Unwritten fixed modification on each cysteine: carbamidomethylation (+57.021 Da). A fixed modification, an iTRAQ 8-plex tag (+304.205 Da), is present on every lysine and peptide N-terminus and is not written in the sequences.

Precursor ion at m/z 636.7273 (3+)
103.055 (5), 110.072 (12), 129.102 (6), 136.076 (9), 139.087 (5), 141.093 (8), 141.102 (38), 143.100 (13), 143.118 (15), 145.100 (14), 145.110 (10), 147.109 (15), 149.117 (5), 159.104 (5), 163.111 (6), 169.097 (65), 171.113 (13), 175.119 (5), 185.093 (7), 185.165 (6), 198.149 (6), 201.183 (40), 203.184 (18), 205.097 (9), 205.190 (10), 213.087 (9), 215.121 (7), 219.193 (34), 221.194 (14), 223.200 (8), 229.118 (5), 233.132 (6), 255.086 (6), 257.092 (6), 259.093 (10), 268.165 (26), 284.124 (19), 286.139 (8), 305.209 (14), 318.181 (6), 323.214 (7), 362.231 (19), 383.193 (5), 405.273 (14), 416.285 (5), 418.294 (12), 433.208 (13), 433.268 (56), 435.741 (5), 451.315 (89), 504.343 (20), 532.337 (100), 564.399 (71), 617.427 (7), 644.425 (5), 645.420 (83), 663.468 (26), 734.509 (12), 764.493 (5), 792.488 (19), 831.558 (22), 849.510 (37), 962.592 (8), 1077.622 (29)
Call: GAVLFGLDPAVIK, confident
Theoretical neutral mass: 1907.1705 Da | Share of listed intensity explained: 73% | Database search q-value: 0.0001 | Organism: Homo sapiens | Measured neutral mass: 1907.160 Da | Order not shown by the fragments: none
What each peak is: 532.337 [b3+], 451.315 [y1+], 645.420 [b4+], 564.399 [y2+], 169.097 [internal PA], 433.268 [b2+], 141.102 [internal PA-CO], 849.510 [b6+], 1077.622 [b8+], 663.468 [y3+], 268.165 [internal PAV], 831.558 [y5+], 504.343 [a3+], 284.124 [internal DPA], 792.488 [b5+], 362.231 [b1+], 143.118 [internal AV-CO], 405.273 [a2+], 305.209 [intact tag], 171.113 [internal AV], 433.208 [internal FGLD], 734.509 [y4+], 213.087 [internal DP], 205.097 [internal FG], 286.139 [internal GLD], 962.592 [b7+], 185.093 [internal DP-CO], 617.427 [a4+], 318.181 [internal LFG], 764.493 [a5+], 229.118 [internal LD], 416.285 [y5++], 383.193 [internal GLDP]

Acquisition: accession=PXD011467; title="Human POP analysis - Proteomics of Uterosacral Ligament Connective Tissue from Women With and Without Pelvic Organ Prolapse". Material from Homo sapiens was analysed. Sample details: material: uterosacral ligament connective tissue. Proteins were subjected to digestion with trypsin. Spectra from Q Exactive.